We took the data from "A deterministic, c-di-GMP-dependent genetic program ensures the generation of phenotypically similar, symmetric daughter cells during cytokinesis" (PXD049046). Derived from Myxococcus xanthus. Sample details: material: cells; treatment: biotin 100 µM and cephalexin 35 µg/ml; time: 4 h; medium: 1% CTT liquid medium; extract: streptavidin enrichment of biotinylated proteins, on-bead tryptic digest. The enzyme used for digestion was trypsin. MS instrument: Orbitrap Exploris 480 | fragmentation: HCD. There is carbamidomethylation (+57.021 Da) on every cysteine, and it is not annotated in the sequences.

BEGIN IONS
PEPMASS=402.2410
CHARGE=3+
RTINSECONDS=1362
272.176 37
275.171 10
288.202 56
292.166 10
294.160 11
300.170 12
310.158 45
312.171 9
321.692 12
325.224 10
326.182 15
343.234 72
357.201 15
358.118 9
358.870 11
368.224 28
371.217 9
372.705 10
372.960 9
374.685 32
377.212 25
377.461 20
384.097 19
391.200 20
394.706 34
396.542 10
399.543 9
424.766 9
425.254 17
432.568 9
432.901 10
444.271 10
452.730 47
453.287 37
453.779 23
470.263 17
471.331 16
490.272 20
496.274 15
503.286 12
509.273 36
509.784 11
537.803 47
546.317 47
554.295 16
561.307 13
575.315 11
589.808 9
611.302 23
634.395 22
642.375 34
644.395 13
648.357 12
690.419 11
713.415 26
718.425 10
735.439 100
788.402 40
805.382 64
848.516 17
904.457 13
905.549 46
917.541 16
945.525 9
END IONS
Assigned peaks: 272.176 (a(2)) | 300.170 (b(2)) | 325.224 (y(3)-H2O) | 343.234 (y(3)) | 368.224 (y(6)++) | 424.766 (y(7)++) | 444.271 (y(8)-H2O++) | 471.331 (y(4)) | 537.803 (y(9)-NH3++) | 546.317 (y(9)++) | 634.395 (y(5)) | 735.439 (y(6)) | 848.516 (y(7)) | 905.549 (y(8))
Likeliest peptide: IWGITYKPVK
Confidence in the match: 0.99
Precursor mass error: -0.3 ppm
Matched intensity: 33%
Bond coverage: 7 of 9
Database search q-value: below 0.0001
Order taken from the database: P8-K10
Likely co-fragmented peptide: STLVGHDTFTK, charge 3, m/z 402.54; its peaks: 496.274 (y(4)) | 611.302 (y(5)) | 805.382 (y(7)) | 904.457 (y(8))